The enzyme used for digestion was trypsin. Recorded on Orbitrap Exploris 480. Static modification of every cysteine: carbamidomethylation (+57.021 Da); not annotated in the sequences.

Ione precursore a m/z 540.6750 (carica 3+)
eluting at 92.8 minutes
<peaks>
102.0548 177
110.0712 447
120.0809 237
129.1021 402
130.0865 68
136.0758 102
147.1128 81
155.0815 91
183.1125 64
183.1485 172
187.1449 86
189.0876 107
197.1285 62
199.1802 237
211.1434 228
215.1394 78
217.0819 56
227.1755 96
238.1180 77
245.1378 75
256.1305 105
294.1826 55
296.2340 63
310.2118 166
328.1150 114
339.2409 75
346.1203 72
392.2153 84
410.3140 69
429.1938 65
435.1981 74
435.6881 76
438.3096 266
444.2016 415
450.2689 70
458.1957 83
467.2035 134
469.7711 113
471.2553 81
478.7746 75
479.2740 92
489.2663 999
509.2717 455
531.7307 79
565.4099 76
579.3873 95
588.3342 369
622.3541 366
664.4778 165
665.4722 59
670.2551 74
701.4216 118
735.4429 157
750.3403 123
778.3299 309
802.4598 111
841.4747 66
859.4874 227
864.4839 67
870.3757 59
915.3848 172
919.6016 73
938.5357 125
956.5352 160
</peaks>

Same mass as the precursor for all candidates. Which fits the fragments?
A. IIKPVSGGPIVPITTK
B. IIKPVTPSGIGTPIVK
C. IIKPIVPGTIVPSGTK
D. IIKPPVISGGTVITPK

Candidate C.

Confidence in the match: 0.99
Assignments: y1 +K = 147.1128, y4 +SGT = 392.2153, y5 +P = 489.2663, y5^2 = 245.1378, y6 +V = 588.3342, y7 +I = 701.4216, y8 +T = 802.4598, y9 +G = 859.4874, y10 +P = 956.5352, y10^2 = 478.7746, b2 +II = 227.1755, b5 +KPI = 565.4099, b6 +V = 664.4778, b9 +PGT = 919.6016, y1-H2O = 129.1021, y1-NH3 = 130.0865, y5-H2O = 471.2553, y9-H2O = 841.4747, y10-H2O = 938.5357, y10-H2O^2 = 469.7711, a2 = 199.1802, internal PGT-H2O = 238.1180, internal PGT = 256.1305, internal PIV = 310.2118, internal IKP = 339.2409, internal KPIV = 438.3096, y10^2 iso1 = 479.2740